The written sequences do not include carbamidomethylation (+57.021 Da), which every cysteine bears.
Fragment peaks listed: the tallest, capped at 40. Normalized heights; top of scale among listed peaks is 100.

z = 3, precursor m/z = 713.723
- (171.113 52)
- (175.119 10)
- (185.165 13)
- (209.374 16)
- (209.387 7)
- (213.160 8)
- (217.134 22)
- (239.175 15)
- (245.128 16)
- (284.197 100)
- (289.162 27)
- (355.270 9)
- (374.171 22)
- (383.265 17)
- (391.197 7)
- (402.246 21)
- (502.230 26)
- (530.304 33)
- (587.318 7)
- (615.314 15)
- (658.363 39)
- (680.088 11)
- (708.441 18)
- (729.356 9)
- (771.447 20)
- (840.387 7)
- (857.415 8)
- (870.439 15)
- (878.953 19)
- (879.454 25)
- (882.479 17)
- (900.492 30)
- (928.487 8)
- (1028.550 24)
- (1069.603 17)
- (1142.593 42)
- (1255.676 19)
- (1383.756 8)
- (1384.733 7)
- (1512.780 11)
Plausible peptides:
- LGIVYQPIEPVSLYASFSR [likely]
Precursor neutral mass: 2138.147 Da
Ions assigned:
- (171.113 52) b2
- (175.119 10) y1
- (185.165 13) ?
- (209.374 16) ?
- (209.387 7) ?
- (213.160 8) ?
- (217.134 22) ?
- (239.175 15) ?
- (245.128 16) ?
- (284.197 100) b3
- (289.162 27) ?
- (355.270 9) a4
- (374.171 22) ?
- (383.265 17) b4
- (391.197 7) internal VYQ
- (402.246 21) ?
- (502.230 26) ?
- (530.304 33) ?
- (587.318 7) ?
- (615.314 15) ?
- (658.363 39) ?
- (680.088 11) ?
- (708.441 18) ?
- (729.356 9) ?
- (771.447 20) b7
- (840.387 7) ?
- (857.415 8) ?
- (870.439 15) y15-NH3^2
- (878.953 19) y15^2
- (879.454 25) y15^2+i
- (882.479 17) ?
- (900.492 30) ?
- (928.487 8) y16^2
- (1028.550 24) ?
- (1069.603 17) ?
- (1142.593 42) ?
- (1255.676 19) ?
- (1383.756 8) ?
- (1384.733 7) ?
- (1512.780 11) ?

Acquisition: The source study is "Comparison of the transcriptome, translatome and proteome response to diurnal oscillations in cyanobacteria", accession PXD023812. The sample analysed here came from Synechocystis sp. PCC 6803 substr. GT-I. The sample: strain: PCC 6803 substrain GT-I; material: cells; medium: BG-11; setting: turbidostat photobioreactor, artificial day-night light regime, 7% CO2. The peptides come from proteins digested with trypsin. Instrument: Q Exactive HF; fragmentation: HCD.